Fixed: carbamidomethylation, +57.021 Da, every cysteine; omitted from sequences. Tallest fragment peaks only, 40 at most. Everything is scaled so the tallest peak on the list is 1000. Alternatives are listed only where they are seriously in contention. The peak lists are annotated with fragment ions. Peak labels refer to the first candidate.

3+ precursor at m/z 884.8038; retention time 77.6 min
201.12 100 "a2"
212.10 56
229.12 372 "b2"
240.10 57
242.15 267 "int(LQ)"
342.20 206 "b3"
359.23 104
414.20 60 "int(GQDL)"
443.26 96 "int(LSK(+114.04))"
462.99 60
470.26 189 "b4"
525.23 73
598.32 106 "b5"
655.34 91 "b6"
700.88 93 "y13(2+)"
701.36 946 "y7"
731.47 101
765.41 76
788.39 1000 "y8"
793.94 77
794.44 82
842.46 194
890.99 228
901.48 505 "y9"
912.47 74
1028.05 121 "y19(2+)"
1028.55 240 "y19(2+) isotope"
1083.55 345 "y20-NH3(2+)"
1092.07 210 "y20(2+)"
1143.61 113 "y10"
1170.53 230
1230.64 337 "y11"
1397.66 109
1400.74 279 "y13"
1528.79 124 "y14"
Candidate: LDLQQGQDLLQGLSK(+114.04)LSPSTSGPR
Match probability: 99%
Other possibilities: -
Elemental formula: C112H190N34O40
Theoretical neutral mass: 2651.3879 Da
Precursor mass error: +0.6 ppm
Cleavages seen: 12 of 23
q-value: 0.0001
Organism: Mus musculus
Neutral mass: 2651.390 Da

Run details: Source organism: Mus musculus. Sample conditions: material: macrophages; treatment: lipopolysaccharide; extract: K-ε-GG ubiquitin remnant peptide enrichment. Digestion enzyme: trypsin. Spectra were acquired by HCD fragmentation; the instrument was Q Exactive.